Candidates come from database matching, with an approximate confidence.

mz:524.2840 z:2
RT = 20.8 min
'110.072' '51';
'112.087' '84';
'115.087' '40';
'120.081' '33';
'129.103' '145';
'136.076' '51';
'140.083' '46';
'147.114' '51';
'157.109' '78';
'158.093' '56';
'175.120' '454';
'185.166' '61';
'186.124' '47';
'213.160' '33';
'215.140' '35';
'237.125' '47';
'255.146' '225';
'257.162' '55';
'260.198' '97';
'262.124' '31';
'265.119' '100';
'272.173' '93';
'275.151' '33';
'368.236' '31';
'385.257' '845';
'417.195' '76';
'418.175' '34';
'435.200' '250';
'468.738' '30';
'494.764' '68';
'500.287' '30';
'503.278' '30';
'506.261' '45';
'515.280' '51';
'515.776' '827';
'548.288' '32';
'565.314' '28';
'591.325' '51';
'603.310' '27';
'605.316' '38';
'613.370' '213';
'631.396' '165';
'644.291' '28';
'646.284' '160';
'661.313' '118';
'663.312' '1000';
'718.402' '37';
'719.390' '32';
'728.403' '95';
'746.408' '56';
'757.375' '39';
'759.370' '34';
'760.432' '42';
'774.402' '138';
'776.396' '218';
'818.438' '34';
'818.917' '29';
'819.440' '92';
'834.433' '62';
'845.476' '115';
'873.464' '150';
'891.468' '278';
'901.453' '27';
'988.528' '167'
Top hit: RYDIDLPR
Estimated probability: 0.99
Alternative assignments: none in contention
Modified residues: none
Precursor mass error: +2.4 ppm
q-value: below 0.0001
Protein match: Glycosyltransferase (DVU_1891, Q72AU9)
Organism: Nitratidesulfovibrio vulgaris
Observed mass: 1046.553 Da
Stretches of unproven order: none
Annotated peaks: 175.120 is y1, 272.173 is y2, 385.257 is y3, 500.287 is y4, 613.370 is y5, 728.403 is y6, 891.468 is y7, 435.200 is b3, 548.288 is b4, 663.312 is b5, 776.396 is b6, 157.109 is y1-H2O, 158.093 is y1-NH3, 255.146 is y2-NH3, 368.236 is y3-NH3, 417.195 is b3-H2O, 418.175 is b3-NH3, 646.284 is b5-NH3, 759.370 is b6-NH3, 515.280 is prec-H2O^2+, 515.776 is prec-NH3^2+, 112.087 is imm(R-NH3), 136.076 is imm(Y)

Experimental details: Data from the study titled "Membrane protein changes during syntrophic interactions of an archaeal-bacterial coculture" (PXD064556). Species in the dataset: Nitratidesulfovibrio vulgaris str. Hildenborough and Methanococcus maripaludis S2. Experimental condition: material: whole cells; medium: CCMA medium, anaerobic, 37 °C; time: stationary phase. enzyme=trypsin. Peptides were fragmented with HCD and the spectra were recorded on Orbitrap Exploris 480.